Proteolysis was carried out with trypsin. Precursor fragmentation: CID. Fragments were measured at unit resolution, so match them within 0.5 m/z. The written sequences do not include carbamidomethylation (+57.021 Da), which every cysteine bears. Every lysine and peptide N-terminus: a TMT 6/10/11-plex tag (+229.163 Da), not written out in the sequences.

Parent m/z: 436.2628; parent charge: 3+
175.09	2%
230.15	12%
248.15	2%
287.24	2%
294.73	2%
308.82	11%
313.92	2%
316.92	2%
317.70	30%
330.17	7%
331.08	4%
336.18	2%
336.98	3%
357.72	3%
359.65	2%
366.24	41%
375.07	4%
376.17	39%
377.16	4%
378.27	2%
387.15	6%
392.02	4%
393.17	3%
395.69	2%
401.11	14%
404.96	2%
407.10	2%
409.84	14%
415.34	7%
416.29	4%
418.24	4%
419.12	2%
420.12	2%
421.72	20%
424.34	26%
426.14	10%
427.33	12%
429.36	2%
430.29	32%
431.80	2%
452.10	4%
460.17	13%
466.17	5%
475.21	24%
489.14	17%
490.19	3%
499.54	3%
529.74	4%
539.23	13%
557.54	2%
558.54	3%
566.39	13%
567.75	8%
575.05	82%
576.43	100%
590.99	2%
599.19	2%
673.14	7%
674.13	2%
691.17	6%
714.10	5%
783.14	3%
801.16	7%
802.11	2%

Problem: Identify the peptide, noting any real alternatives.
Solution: TERDSLK, 0.99

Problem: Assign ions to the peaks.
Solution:
| m/z | ion |
|---|---|
| 308.82 | b3++ |
| 366.24 | b4++ |
| 376.17 | y1 |
| 377.16 | y1 isotope |
| 401.11 | b5-NH3++ or b5-H2O++ |
| 409.84 | b5++ |
| 424.34 | y5++ |
| 430.29 | precursor-H2O+++ |
| 460.17 | b2 |
| 466.17 | b6++ |
| 489.14 | y2 or y6++ |
| 576.43 | y3 |

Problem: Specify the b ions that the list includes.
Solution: b2, b3, b4, b5 and b6.